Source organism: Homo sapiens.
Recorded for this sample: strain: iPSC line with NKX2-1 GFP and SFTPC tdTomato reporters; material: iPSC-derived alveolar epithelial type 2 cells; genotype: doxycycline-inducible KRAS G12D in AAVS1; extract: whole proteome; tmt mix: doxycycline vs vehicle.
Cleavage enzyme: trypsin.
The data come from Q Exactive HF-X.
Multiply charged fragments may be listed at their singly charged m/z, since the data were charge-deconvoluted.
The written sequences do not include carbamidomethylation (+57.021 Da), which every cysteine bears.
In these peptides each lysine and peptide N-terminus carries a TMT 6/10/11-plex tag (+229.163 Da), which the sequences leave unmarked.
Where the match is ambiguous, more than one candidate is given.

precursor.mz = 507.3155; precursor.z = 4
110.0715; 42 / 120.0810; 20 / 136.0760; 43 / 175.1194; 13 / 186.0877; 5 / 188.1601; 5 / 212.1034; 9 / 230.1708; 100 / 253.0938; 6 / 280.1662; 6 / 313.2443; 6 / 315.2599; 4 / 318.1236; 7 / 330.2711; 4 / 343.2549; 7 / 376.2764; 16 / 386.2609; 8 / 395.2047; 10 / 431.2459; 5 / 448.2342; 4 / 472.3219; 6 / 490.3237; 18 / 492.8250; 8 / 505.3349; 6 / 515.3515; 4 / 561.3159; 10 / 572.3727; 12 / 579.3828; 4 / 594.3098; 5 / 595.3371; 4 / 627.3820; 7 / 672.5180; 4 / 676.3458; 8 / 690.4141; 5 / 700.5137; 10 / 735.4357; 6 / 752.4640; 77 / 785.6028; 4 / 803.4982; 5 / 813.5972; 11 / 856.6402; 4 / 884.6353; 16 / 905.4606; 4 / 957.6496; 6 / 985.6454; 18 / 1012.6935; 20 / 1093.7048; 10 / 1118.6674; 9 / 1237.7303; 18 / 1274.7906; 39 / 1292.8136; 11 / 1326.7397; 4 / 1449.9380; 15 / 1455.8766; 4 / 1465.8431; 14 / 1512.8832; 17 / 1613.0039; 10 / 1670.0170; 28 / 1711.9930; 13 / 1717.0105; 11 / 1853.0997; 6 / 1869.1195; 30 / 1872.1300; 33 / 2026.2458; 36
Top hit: LKLAQFDYGRK (99%)
Elemental formula: C86[13C]12H159N20[15N]3O22
Precursor mass error: -0.7 ppm
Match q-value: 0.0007
Peaks accounted for:
376.2764	y1
752.4640	y4
1326.7397	y9
343.2549	b1
700.5137	b2
813.5972	b3
884.6353	b4
1012.6935	b5
1274.7906	b7
515.3515	y2-NH3
572.3727	y3-NH3
735.4357	y4-NH3
315.2599	a1
672.5180	a2
785.6028	a3
856.6402	a4
2026.2458	parent
120.0810	F immonium
136.0760	Y immonium
230.1708	tag ion